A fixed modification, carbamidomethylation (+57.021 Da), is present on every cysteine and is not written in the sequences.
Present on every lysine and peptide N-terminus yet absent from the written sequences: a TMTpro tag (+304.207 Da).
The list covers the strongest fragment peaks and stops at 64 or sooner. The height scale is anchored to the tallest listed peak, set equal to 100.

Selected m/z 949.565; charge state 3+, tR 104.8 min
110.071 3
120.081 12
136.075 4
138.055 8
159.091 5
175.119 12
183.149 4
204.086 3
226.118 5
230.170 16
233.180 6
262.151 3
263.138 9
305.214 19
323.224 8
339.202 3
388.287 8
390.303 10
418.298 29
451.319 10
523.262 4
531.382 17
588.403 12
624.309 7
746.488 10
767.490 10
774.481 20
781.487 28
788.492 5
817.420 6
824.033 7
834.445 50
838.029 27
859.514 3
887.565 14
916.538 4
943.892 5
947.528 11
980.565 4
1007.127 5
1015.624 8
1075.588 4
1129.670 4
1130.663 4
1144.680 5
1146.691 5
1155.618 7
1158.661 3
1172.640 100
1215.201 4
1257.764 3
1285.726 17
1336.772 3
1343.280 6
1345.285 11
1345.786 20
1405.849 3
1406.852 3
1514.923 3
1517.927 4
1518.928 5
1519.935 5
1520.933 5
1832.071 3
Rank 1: LLGWIQNKLPQLPITNFSR, secure, 99%
Mods: only the fixed ones
Theoretical neutral mass: 2845.6827 Da
Source protein: Filamin-A (FLNA, P21333)
Measured neutral mass: 2845.673 Da
Fragment ions:
110.071 3 ?
120.081 12 Imm-F
136.075 4 ?
138.055 8 ?
159.091 5 Imm-W
175.119 12 y1
183.149 4 ?
204.086 3 ?
226.118 5 internal-PQ
230.170 16 ?
233.180 6 ?
262.151 3 y2
263.138 9 ?
305.214 19 whole tag
323.224 8 ?
339.202 3 internal-LPQ
388.287 8 ?
390.303 10 a1
418.298 29 b1
451.319 10 ?
523.262 4 y4
531.382 17 b2
588.403 12 b3
624.309 7 y5
746.488 10 a4
767.490 10 ?
774.481 20 b4
781.487 28 b8++
788.492 5 internal-IQNK
817.420 6 y7-NH3
824.033 7 ?
834.445 50 y7
838.029 27 b9++
859.514 3 y12++
887.565 14 b5
916.538 4 y13++
943.892 5 precursor-NH3+++
947.528 11 y8
980.565 4 y14++
1007.127 5 b12++
1015.624 8 b6
1075.588 4 y9
1129.670 4 b7
1130.663 4 ?
1144.680 5 ?
1146.691 5 ?
1155.618 7 y10-NH3
1158.661 3 y17++
1172.640 100 y10
1215.201 4 y18++
1257.764 3 ?
1285.726 17 y11
1336.772 3 ?
1343.280 6 ?
1345.285 11 ?
1345.786 20 ?
1405.849 3 ?
1406.852 3 ?
1514.923 3 ?
1517.927 4 ?
1518.928 5 ?
1519.935 5 ?
1520.933 5 ?
1832.071 3 y13

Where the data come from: The sample comes from Homo sapiens. The protease used was trypsin. Measured on Orbitrap Exploris 480 (HCD).